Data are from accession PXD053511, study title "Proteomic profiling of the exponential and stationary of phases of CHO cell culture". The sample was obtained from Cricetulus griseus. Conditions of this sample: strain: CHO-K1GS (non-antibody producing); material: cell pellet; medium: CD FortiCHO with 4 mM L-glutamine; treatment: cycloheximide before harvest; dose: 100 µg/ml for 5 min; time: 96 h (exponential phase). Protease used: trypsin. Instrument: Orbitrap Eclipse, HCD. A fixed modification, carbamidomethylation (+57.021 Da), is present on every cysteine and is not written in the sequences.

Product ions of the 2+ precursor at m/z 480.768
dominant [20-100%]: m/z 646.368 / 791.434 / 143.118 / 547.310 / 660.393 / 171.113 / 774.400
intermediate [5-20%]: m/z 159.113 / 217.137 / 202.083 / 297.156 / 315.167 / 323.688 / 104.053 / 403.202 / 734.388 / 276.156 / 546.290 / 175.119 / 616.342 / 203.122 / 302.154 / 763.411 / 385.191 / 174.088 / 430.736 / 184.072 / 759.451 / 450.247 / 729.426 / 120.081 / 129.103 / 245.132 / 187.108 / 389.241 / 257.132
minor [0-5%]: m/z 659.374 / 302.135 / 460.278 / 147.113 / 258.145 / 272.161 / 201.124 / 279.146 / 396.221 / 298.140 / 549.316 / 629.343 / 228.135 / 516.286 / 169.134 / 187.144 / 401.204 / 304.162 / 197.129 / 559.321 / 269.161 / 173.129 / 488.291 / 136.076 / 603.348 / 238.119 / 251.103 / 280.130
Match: NSIPVFQR
Confidence: 99%
Close rivals: none in contention
Theoretical neutral mass: 959.5189 Da
Matched intensity: 29%
Bonds covered: 5 of 7
Observed mass: 959.521 Da
Stretches of unproven order: N1-S2, F6-Q7
Labelled peaks:
175.119  y1 +R
450.247  y3 +FQ
549.316  y4 +V
646.368  y5 +P
323.688  y5++
759.451  y6 +I
202.083  b2 +NS
315.167  b3 +I
629.343  y5-NH3
184.072  b2-H2O
297.156  b3-H2O
298.140  b3-NH3
174.088  a2
120.081  imm(F)